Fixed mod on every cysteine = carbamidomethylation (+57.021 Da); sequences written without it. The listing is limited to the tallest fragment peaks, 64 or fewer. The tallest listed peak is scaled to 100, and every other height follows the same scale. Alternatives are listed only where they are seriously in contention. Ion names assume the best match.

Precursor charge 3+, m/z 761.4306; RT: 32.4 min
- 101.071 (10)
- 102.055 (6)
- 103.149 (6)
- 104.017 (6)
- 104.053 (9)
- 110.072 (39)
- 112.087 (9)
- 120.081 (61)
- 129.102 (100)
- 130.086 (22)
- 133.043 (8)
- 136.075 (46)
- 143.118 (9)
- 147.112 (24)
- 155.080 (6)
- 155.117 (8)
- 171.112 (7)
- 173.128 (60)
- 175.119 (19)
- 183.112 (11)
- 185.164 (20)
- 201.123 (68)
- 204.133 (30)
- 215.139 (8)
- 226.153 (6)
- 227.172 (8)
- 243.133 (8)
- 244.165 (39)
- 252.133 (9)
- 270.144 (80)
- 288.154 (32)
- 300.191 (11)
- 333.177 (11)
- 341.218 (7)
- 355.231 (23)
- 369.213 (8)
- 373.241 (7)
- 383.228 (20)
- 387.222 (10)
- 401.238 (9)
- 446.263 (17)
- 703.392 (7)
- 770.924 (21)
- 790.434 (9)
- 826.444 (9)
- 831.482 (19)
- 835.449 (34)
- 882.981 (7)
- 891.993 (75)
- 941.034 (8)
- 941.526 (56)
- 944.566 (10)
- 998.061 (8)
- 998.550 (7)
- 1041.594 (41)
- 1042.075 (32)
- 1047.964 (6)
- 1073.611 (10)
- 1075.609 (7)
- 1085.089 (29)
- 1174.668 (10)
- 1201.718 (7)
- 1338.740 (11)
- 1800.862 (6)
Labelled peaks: [(147.112, "y1"), (204.133, "y2"), (333.177, "y3"), (446.263, "y4"), (703.392, "y6"), (831.482, "y7"), (944.566, "y8"), (1073.611, "y9"), (1201.718, "y10"), (770.924, "y13++"), (835.449, "y14++"), (891.993, "y15++"), (941.526, "y16++"), (998.061, "y17++"), (1041.594, "y18++"), (1085.089, "y19++"), (201.123, "b2"), (288.154, "b3"), (401.238, "b4"), (790.434, "b14++"), (129.102, "y1-H2O"), (130.086, "y1-NH3"), (826.444, "y14-H2O++"), (882.981, "y15-H2O++"), (183.112, "b2-H2O"), (270.144, "b3-H2O"), (383.228, "b4-H2O"), (173.128, "a2"), (373.241, "a4"), (215.139, "internal-IQ[Deamidated]-CO"), (243.133, "internal-IQ[Deamidated]"), (300.191, "internal-SLV"), (387.222, "internal-SSLV"), (102.055, "immonium E"), (104.053, "immonium M"), (110.072, "immonium H")]
Possible sequences: {"LSSLVIQ[Deamidated]MAHKEIKEKLEGK": "99%"}
Formula: C101H176N26O31S
Monoisotopic mass: 2281.2716 Da
Share of listed intensity explained: 70%
Cleavages seen: 16 of 19
Species: Homo sapiens
Order not shown by the fragments: M8-H10, E15-K16

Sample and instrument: The sample derives from Homo sapiens. enzyme=trypsin. The fragmentation method was HCD.